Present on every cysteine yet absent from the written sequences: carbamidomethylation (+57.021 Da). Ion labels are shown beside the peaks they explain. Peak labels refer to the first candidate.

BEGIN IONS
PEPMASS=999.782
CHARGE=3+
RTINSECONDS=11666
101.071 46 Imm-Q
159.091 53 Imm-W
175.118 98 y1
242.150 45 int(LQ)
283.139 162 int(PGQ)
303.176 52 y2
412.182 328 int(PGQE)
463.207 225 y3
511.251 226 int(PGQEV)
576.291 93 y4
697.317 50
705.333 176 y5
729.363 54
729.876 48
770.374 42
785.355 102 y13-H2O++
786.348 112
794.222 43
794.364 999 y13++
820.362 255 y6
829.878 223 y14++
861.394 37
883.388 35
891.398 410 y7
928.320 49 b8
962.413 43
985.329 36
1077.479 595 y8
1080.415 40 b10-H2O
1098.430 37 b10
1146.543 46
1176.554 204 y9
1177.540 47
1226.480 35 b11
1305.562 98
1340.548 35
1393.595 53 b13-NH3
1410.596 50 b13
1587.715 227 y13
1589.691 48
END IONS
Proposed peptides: {"SSCGCTFQGLQLAPGQEVWADELCQR": "99%"}
Modified residues: only the fixed ones
Chemical formula: C125H193N37O43S3
Calculated mass: 2996.3215 Da
Source protein: IgGFc-binding protein (FCGBP, Q9Y6R7)
Residues: 797-822
Precursor neutral mass: 2996.324 Da

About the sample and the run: Sample species: Homo sapiens. Recorded for this sample: material: colorectal tissue, microdissected cells (FFPE); clinical group: adenoma. Fragmentation was carried out by HCD.